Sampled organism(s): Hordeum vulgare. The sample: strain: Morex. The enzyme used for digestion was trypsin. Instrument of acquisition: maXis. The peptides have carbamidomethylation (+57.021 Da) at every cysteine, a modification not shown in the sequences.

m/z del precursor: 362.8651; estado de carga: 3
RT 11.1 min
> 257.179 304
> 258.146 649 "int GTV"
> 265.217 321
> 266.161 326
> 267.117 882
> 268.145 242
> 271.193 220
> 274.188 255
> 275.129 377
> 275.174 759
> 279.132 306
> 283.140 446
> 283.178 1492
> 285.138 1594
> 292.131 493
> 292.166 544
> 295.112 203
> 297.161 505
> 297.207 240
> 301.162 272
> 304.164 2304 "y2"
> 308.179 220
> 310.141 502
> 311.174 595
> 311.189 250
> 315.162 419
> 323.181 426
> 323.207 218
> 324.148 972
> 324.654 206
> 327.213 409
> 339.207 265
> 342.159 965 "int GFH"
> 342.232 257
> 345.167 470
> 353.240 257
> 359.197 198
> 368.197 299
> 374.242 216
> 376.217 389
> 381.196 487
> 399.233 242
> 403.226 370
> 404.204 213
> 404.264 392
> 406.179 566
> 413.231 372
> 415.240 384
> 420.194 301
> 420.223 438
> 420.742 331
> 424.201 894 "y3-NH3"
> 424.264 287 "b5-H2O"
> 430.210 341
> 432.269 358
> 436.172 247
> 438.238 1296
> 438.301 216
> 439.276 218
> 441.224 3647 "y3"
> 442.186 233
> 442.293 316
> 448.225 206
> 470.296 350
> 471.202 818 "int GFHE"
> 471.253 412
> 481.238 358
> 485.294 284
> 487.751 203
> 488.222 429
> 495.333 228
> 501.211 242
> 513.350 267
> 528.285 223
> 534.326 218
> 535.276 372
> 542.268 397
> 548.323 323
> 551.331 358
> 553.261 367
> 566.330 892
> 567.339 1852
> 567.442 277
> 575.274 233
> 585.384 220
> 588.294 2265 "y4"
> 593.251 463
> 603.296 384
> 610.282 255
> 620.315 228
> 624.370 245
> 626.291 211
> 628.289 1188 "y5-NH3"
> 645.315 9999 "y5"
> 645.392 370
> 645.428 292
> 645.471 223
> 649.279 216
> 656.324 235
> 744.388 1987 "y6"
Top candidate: LAGTVGFHER
Confidence: firm, 99%
Calculated monoisotopic mass: 1085.5618 Da; Mass error: +10.7 ppm; Backbone bonds with an ion: 5 of 9; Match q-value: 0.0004; Order not shown by the fragments: L1-T4, E9-R10